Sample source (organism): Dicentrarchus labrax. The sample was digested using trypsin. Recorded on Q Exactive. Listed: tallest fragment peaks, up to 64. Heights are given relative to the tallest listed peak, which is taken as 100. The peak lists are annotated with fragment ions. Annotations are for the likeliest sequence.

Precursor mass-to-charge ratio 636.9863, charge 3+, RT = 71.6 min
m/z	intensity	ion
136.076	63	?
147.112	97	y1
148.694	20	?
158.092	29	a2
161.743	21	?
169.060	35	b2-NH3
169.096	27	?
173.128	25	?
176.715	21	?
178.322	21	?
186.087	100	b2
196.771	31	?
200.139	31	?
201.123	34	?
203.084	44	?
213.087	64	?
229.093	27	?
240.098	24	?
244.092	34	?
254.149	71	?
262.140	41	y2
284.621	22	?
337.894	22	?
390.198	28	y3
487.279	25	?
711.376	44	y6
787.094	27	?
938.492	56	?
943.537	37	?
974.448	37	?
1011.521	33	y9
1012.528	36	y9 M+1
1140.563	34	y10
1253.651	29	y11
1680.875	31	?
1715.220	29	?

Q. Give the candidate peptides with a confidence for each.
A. ANLENNLETAQHALQDK, confident

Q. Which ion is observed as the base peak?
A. For m/z 186.087, the assignment is b2: the first 2 residues (AN), charge 1+.

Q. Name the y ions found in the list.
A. y1, y2, y3, y6, y9, y10 and y11.

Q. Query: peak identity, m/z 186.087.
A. The annotation at m/z 186.087 is b2, which stands for the first 2 residues (AN), charge 1+.